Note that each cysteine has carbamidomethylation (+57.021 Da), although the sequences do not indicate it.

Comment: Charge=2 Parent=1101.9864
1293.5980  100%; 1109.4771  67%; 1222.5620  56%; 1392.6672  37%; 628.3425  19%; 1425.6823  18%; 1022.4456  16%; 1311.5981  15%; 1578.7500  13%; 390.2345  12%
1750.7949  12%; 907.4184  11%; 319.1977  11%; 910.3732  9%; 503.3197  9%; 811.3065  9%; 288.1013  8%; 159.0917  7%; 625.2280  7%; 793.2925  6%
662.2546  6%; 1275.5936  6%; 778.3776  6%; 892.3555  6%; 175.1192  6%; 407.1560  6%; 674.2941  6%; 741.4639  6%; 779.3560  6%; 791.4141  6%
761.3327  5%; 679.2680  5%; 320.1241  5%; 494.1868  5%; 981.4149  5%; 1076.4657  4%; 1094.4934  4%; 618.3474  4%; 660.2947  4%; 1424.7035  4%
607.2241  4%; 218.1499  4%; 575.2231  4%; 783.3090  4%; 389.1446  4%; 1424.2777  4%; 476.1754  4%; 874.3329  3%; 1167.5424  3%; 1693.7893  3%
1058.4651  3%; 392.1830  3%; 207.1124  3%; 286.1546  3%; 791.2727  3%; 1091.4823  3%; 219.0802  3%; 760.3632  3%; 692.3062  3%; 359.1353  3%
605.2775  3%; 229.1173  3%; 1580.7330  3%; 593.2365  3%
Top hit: MSSFGDWVALSDECDLATAK
Estimated probability: 0.99
Runners-up: n/a
Modified residues: only the fixed ones; Monoisotopic mass: 2201.9609 Da; Explained intensity: 72%; Species: Nematostella vectensis
Matched peaks: 159.0917: Imm-W, 218.1499: y2, 219.0802: b2, 229.1173: int DL, 286.1546: int WV, 288.1013: b3-18, 319.1977: y3, 320.1241: int FGD, 359.1353: int GDW, 390.2345: y4, 407.1560: int SFGD, 503.3197: y5, 607.2241: b6-18, 618.3474: y6, 625.2280: b6, 760.3632: y7-18, 778.3776: y7, 783.3090: a7, 793.2925: b7-18, 811.3065: b7, 907.4184: y8, 910.3732: b8, 981.4149: b9, 1022.4456: y9, 1094.4934: b10, 1109.4771: y10, 1222.5620: y11, 1275.5936: y12-18, 1293.5980: y12, 1392.6672: y13, 1578.7500: y14, 1750.7949: y16

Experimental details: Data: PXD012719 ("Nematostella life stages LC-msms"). The sample was taken from Nematostella vectensis. Peptides were produced with trypsin as the protease. Instrument | Q Exactive. Where isotope peaks gave a fragment's charge, it was converted to its singly charged m/z.